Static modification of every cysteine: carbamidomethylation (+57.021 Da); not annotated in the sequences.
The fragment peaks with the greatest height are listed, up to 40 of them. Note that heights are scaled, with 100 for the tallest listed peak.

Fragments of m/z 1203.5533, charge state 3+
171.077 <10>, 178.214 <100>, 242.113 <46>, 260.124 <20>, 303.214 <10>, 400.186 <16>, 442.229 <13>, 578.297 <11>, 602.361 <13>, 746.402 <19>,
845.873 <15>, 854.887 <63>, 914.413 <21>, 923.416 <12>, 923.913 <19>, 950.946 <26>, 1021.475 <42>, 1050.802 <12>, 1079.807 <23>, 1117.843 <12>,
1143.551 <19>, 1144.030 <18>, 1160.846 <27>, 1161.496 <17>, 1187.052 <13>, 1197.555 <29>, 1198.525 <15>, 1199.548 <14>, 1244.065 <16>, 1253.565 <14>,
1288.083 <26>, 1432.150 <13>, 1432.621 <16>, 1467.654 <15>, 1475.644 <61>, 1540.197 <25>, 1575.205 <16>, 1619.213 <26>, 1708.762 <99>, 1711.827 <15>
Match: TSALSAKSCESNSPFPVHPGTAECCTTEGLERK
How sure: good
Modified residues: only the fixed ones; Organism: Macaca mulatta; Order not shown by the fragments: T1-A3, L4-S5, A6-K7, C9-S11, S13-F15, P16-V17, P19-E23, C24-E28, G29-E31, R32-K33
What each peak is:
171.077 <10> b2-H2O, 178.214 <100> ?, 242.113 <46> b3-H2O, 260.124 <20> b3, 303.214 <10> y2, 400.186 <16> ?, 442.229 <13> b5-H2O, 578.297 <11> ?, 602.361 <13> y5, 746.402 <19> b8,
845.873 <15> y15-H2O++, 854.887 <63> y15++, 914.413 <21> y16-H2O++, 923.416 <12> y16++, 923.913 <19> y16++ M+1, 950.946 <26> b18++, 1021.475 <42> y18++, 1050.802 <12> ?, 1079.807 <23> ?, 1117.843 <12> ?,
1143.551 <19> ?, 1144.030 <18> ?, 1160.846 <27> ?, 1161.496 <17> ?, 1187.052 <13> y21++, 1197.555 <29> precursor-H2O+++, 1198.525 <15> ?, 1199.548 <14> ?, 1244.065 <16> y22++, 1253.565 <14> y10,
1288.083 <26> ?, 1432.150 <13> ?, 1432.621 <16> ?, 1467.654 <15> ?, 1475.644 <61> y26++, 1540.197 <25> ?, 1575.205 <16> y28++, 1619.213 <26> ?, 1708.762 <99> y15, 1711.827 <15> ?

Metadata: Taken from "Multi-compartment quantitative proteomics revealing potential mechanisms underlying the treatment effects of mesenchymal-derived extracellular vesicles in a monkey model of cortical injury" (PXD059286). The specimen is from Macaca mulatta. Sample conditions: material: depleted plasma; health: cortical injury of primary motor cortex; time: 14 days after injury (before second infusion). The enzyme used for digestion was trypsin. Precursors were fragmented using HCD; instrument: Orbitrap Fusion Lumos.